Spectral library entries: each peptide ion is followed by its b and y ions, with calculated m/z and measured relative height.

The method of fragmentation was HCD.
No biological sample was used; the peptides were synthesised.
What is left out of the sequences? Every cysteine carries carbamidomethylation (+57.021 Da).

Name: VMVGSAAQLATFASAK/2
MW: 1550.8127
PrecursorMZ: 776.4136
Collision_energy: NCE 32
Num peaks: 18
147.113 12 y1
218.150 3 y2
231.116 100 b2
305.182 16 y3
330.185 5 b3
376.219 17 y4
387.206 3 b4
523.287 15 y5
616.312 3 b7
624.335 29 y6
695.372 46 y7
808.456 36 y8
936.515 33 y9
1007.552 53 y10
1078.589 31 y11
1165.621 20 y12
1222.643 79 y13
1321.711 37 y14

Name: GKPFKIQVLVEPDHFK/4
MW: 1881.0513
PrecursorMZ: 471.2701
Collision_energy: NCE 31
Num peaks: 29
147.113 18 y1
186.124 87 b2
216.124 5 y3++
283.176 1 b3
294.181 17 y2
322.164 46 y5++
386.685 2 y6++
430.245 2 b4
431.240 32 y3
436.219 4 y7++
449.779 11 b8++
492.761 4 y8++
506.321 12 b9++
546.267 11 y4
555.855 4 b10++
566.319 30 y14+++
620.377 2 b11++
643.320 100 y5
662.867 2 y11++
671.424 2 b6
726.914 5 y12++
772.362 30 y6
800.448 8 y13++
871.431 44 y7
898.551 3 b8
984.515 14 y8
1011.635 2 b9
1083.583 4 y9
1211.642 2 y10

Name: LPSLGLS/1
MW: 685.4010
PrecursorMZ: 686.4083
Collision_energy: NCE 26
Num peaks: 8
211.144 7 b2
298.176 20 b3
389.239 10 y4
411.260 29 b4
468.282 40 b5
476.271 6 y5
573.324 34 y6
581.366 100 b6

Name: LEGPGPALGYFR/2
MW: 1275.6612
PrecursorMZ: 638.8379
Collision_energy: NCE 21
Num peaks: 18
175.119 1 y1
243.134 10 b2
300.155 5 b3
322.187 2 y2
412.227 1 y7++
440.737 2 y8++
454.230 3 b5
489.264 29 y9++
517.775 100 y10++
542.272 10 y4
582.296 8 y11++
622.320 2 b7
655.356 4 y5
735.404 4 b8
823.446 8 y7
880.468 3 y8
977.520 5 y9
1034.542 12 y10

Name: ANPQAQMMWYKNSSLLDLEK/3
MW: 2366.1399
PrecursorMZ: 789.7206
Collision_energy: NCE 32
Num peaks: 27
147.113 60 y1
186.087 66 b2
276.155 29 y2
283.140 36 b3
389.239 53 y3
411.199 10 b4
504.266 36 y4
573.822 26 y10++
610.294 10 b6
617.350 33 y5
655.354 26 y11++
675.310 7 b11++
730.435 16 y6
741.335 10 b7
748.393 12 y12++
813.913 18 y13++
817.467 36 y7
879.434 38 y14++
904.499 45 y8
943.463 21 y15++
978.982 95 y16++
1018.542 100 y9
1043.011 34 y17++
1091.537 95 y18++
1146.636 42 y10
1309.700 47 y11
1495.779 27 y12

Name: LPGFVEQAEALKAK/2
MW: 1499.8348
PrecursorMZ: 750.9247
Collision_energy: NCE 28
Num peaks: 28
147.113 6 y1
211.144 6 b2
218.150 11 y2
268.166 4 b3
346.245 8 y3
415.234 7 b4
459.329 2 y4
514.302 7 b5
530.366 5 y5
617.346 2 y11++
643.345 3 b6
645.856 10 y12++
659.409 4 y6
677.872 9 b13++
694.383 100 y13++
730.446 8 y7
771.404 3 b7
842.441 2 b8
858.504 7 y8
971.483 4 b9
987.547 20 y9
1042.520 10 b10
1086.615 14 y10
1155.604 7 b11
1233.684 2 y11
1283.699 2 b12
1290.705 15 y12
1387.758 3 y13

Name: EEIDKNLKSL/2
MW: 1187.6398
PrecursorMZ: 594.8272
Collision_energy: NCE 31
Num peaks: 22
132.102 23 y1
219.134 100 y2
259.092 83 b2
347.229 30 y3
351.729 8 y6++
372.177 6 b3
409.243 7 y7++
460.313 9 y4
465.785 27 y8++
485.764 7 b8++
487.203 7 b4
529.280 41 b9++
530.306 15 y9++
574.356 16 y5
615.298 5 b5
702.451 24 y6
729.341 20 b6
817.478 56 y7
842.425 34 b7
930.562 40 y8
970.520 14 b8
1057.552 5 b9

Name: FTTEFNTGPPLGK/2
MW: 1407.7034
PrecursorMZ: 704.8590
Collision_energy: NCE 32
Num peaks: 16
147.113 7 y1
204.134 39 y2
249.123 38 b2
317.218 9 y3
350.171 2 b3
414.271 22 y4
465.756 1 y9++
479.214 11 b4
511.324 93 y5
568.345 75 y6
669.393 54 y7
783.436 63 y8
930.504 100 y9
1059.547 41 y10
1160.595 61 y11
1261.642 9 y12

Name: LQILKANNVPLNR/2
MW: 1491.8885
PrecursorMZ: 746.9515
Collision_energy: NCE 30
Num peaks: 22
175.119 11 y1
242.150 100 b2
289.162 4 y2
355.234 65 b3
402.246 2 y3
468.318 9 b4
499.299 58 y4
513.296 19 y9++
569.838 20 y10++
598.367 9 y5
626.380 25 y11++
667.450 7 b6
690.410 9 y12++
712.410 8 y6
781.493 2 b7
826.453 32 y7
895.536 2 b8
897.490 81 y8
994.604 9 b9
1025.585 52 y9
1138.669 31 y10
1251.753 19 y11

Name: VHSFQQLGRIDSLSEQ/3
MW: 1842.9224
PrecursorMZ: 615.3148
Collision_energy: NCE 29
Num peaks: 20
147.076 100 y1
237.135 59 b2
276.119 9 y2
300.150 3 b5++
324.167 15 b3
363.151 6 y3
364.180 2 b6++
471.235 3 b4
527.283 7 b9++
583.825 4 b10++
599.294 8 b5
641.339 25 b11++
684.855 54 b12++
741.397 34 b13++
784.913 47 b14++
840.436 46 b7
849.434 28 b15++
1004.501 2 y9
1245.643 9 y11
1368.702 2 b12

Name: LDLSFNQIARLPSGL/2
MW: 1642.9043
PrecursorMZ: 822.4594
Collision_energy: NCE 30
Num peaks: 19
189.123 8 y2
229.118 35 b2
276.155 9 y3
342.202 17 b3
373.208 100 y4
429.234 9 b4
486.292 29 y5
579.817 13 b10++
642.393 47 y6
713.430 94 y7
818.404 14 b7
826.515 61 y8
931.488 6 b8
954.573 41 y9
1068.616 69 y10
1158.627 42 b10
1215.684 42 y11
1271.711 56 b11
1302.716 36 y12

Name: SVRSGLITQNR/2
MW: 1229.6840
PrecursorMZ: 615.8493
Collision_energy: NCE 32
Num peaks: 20
175.119 64 y1
187.108 32 b2
289.162 10 y2
343.209 45 b3
407.743 5 b8++
417.220 12 y3
430.241 9 b4
487.262 3 b5
518.268 34 y4
522.799 16 y9++
572.333 8 y10++
600.346 28 b6
631.352 32 y5
713.430 61 b7
744.436 14 y6
801.458 41 y7
814.478 28 b8
888.490 100 y8
942.537 21 b9
1056.580 33 b10

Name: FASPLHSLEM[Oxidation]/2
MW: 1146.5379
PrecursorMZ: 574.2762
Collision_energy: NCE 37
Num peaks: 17
166.053 100 y1
219.113 94 b2
295.096 8 y2
306.145 13 b3
408.180 2 y3
421.707 5 y7++
495.212 2 y4
516.282 3 b5
632.271 31 y5
653.341 6 b6
740.373 7 b7
745.355 6 y6
842.408 22 y7
853.457 4 b8
929.440 20 y8
982.499 8 b9
1000.477 6 y9

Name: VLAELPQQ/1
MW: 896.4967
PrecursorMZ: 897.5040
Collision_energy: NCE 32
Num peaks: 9
147.076 1 y1
213.160 7 b2
275.135 8 y2
284.197 10 b3
372.188 100 y3
413.239 18 b4
485.272 10 y4
526.324 4 b5
623.376 2 b6